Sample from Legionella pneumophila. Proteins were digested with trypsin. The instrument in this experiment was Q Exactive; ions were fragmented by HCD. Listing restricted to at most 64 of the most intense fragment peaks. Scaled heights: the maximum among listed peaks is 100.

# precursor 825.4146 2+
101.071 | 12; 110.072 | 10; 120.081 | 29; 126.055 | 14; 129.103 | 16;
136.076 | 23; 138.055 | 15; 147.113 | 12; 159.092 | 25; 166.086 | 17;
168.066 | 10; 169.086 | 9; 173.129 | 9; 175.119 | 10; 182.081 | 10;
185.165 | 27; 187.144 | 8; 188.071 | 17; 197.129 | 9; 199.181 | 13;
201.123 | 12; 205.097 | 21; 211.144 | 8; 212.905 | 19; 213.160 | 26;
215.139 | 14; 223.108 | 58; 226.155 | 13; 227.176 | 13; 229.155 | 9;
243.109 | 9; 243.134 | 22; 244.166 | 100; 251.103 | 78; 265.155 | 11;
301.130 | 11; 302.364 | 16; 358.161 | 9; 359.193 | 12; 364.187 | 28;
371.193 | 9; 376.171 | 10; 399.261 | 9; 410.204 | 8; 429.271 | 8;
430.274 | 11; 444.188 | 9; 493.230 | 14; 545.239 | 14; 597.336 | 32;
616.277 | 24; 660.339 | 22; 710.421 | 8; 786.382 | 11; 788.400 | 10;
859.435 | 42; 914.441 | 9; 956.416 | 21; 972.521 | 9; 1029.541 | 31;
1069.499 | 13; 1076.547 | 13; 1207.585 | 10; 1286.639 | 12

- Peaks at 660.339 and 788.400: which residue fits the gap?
  The spacing comes out at 128.061. That corresponds to glutamine (Q), residue mass 128.059.

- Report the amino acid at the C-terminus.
  Lysine, i.e. K.

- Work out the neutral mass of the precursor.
  Applying (m/z − 1.00728) × 2 yields 1648.815 Da.

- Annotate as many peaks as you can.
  [(147.113, "y1"), (244.166, "y2"), (359.193, "y3"), (660.339, "y6"), (788.400, "y7"), (859.435, "y8"), (972.521, "y9"), (1029.541, "y10"), (1286.639, "y12"), (251.103, "b2"), (364.187, "b3"), (493.230, "b4"), (129.103, "y1-H2O"), (226.155, "y2-H2O"), (223.108, "a2"), (371.193, "int IEQ"), (101.071, "immonium Q"), (136.076, "immonium Y")]

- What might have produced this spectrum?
  SYIEQGIAQGMLDPK
Conf.: confident, 99%